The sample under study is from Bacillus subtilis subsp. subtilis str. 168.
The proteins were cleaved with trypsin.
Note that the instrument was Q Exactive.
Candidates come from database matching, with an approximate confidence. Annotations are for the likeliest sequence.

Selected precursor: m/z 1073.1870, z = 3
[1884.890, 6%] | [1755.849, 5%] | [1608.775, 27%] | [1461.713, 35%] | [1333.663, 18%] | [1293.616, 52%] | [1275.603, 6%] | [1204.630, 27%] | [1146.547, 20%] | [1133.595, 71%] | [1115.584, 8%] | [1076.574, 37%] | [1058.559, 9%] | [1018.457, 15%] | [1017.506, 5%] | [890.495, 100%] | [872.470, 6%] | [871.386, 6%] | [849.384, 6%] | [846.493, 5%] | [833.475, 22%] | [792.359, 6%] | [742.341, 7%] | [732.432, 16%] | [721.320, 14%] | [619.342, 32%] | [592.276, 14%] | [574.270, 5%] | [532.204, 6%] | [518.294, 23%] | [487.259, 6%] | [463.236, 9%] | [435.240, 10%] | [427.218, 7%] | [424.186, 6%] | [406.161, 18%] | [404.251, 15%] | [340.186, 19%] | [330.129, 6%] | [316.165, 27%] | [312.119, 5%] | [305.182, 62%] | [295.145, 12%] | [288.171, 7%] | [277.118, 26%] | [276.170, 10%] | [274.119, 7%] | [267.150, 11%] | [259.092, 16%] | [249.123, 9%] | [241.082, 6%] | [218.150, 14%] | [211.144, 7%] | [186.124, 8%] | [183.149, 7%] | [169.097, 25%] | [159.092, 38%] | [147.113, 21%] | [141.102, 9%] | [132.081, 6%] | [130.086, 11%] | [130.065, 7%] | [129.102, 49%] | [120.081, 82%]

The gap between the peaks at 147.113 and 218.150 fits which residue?
The residue mass of alanine (A) is 71.037, which matches the gap of 71.037.

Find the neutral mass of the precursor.
Subtract 1.00728 from the m/z and multiply the result by 3: 3216.539 Da.

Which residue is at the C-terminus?
That is lysine (K).

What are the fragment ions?
y1 +K	147.113
y2 +A	218.150
y3 +S	305.182
y4 +V	404.251
y5 +N	518.294
y6 +T	619.342
y7 +L	732.432
y8 +T	833.475
y9 +G	890.495
y10 +W	1076.574
y11 +G	1133.595
y12 +A	1204.630
b2 +KF	276.170
b8	1017.506
b9 +E	1146.547
b10 +F	1293.616
b12 +PA	1461.713
b13 +F	1608.775
b14 +F	1755.849
b15 +E	1884.890
y1-H2O	129.102
y1-NH3	130.086
y10-H2O	1058.559
y11-H2O	1115.584
b10-H2O	1275.603
int PA-CO	141.102
int PA	169.097
int PL-CO	183.149
int PL	211.144
int EE-H2O	241.082
int EF-CO	249.123
int EE	259.092
int FF-CO	267.150
int SW	274.119
int EF	277.118
int FF	295.145
int EEA-H2O	312.119
int FPA	316.165
int EEA	330.129
int PLE	340.186
int EEF	406.161
int FFE	424.186
int PLES	427.218
int FPAF	463.236
int FPLE	487.259
int ESWE	532.204
int PAFFE	592.276
int PAFFEE	721.320
int PLESWE	742.341
imm. F	120.081
imm. W	159.092

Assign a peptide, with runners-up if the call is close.
KFPLESWEEFPAFFEEAGWGTLTNVSAK
Assignment confidence: near certain, 99%

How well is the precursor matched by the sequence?
The deviation from the calculated m/z of 1073.1887 is -1.6 ppm.

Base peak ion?
The signal at m/z 890.495 is annotated y9: the last 9 residues (GTLTNVSAK), charge 1+.

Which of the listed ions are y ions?
y1, y2, y3, y4, y5, y6, y7, y8, y9, y10, y11 and y12.